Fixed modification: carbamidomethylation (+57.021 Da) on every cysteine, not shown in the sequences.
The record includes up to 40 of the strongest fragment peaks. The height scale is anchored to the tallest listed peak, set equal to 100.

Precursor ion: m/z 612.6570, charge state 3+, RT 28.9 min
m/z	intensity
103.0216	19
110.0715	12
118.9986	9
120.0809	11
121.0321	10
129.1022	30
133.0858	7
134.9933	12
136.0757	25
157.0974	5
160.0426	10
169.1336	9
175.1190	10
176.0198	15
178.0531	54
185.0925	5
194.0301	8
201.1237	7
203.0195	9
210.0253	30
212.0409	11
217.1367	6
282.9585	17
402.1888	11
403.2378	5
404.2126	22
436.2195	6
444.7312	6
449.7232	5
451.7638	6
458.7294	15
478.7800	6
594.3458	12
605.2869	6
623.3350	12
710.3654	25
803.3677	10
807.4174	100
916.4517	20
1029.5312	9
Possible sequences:
- HKFTSSDLLPSGMFLR 90%
Calculated mass: 1834.9400 Da | Error: +5.0 ppm | Share of listed intensity explained: 45% | Bonds covered: 6 of 15 | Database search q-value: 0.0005 | Source protein: Glutamine rich 2 (Qrich2, A0A140LIY9) | Protein positions: 282-297 | Taxon: Mus musculus
Assigned peaks: 110.0715 [imm H], 120.0809 [imm F], 157.0974 [int PS-CO], 175.1190 [y1], 185.0925 [int PS], 402.1888 [b7++], 404.2126 [y7++], 449.7232 [b8-H2O++], 458.7294 [b8++], 623.3350 [y5], 710.3654 [y6], 803.3677 [b7], 807.4174 [y7], 916.4517 [b8], 1029.5312 [b9]

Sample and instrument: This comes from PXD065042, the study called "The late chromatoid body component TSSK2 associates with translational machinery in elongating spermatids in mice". The material is from Mus musculus. The proteins underwent trypsin digestion. Tandem mass spectra were obtained on Q Exactive HF by means of HCD fragmentation.